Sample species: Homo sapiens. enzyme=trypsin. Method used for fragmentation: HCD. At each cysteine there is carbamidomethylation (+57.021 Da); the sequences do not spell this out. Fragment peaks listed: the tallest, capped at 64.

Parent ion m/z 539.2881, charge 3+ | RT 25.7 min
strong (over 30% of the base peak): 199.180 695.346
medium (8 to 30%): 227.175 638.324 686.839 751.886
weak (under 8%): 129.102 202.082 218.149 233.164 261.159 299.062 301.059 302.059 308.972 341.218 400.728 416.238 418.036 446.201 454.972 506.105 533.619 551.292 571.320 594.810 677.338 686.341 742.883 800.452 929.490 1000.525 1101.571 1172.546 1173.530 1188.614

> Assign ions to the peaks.
129.102 (y1-H2O), 199.180 (a2), 202.082 (NS internal), 218.149 (y2), 227.175 (b2), 341.218 (b3), 400.728 (y7 2+), 551.292 (y10 2+), 594.810 (y11 2+), 638.324 (y12 2+), 686.341 (y13-H2O 2+), 695.346 (y13 2+), 742.883 (y14-H2O 2+), 751.886 (y14 2+), 800.452 (y7), 929.490 (y8), 1000.525 (y9), 1101.571 (y10), 1188.614 (y11)

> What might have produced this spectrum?
1. LINSSTAEPVKEEAK (confident, 99%)

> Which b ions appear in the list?
b2 and b3.

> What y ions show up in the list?
y2, y7, y8, y9, y10, y11, y12, y13 and y14.

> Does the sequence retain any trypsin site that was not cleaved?
1 (after K11).